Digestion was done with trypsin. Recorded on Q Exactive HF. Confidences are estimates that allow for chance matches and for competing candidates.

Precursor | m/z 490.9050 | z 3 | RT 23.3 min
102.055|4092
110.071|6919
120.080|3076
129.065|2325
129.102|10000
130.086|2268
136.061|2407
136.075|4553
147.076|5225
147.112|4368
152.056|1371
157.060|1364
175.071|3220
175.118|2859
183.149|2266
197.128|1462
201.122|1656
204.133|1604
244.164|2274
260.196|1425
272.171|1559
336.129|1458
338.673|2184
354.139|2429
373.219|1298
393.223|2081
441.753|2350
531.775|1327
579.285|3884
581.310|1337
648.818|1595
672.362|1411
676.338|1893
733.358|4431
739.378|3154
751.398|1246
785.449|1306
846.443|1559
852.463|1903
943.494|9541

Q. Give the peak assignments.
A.
* 102.055 = imm. E
* 110.071 = imm. H
* 120.080 = imm. F
* 147.076 = a2
* 157.060 = b2-H2O
* 175.071 = b2
* 175.118 = y1
* 336.129 = SEH-H2O internal
* 338.673 = y6^2
* 354.139 = SEH internal
* 393.223 = y3
* 531.775 = y10-H2O^2
* 579.285 = y5
* 648.818 = y12^2
* 676.338 = y6
* 733.358 = y7
* 846.443 = y8
* 943.494 = y9

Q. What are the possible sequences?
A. SSSEHPLGPGEAFR
Chance of being right: 0.99

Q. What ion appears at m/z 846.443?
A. Peak at m/z 846.443, assigned y8: the last 8 residues (LGPGEAFR), charge 1+.

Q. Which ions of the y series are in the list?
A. y1, y3, y5, y6, y7, y8, y9 and y12.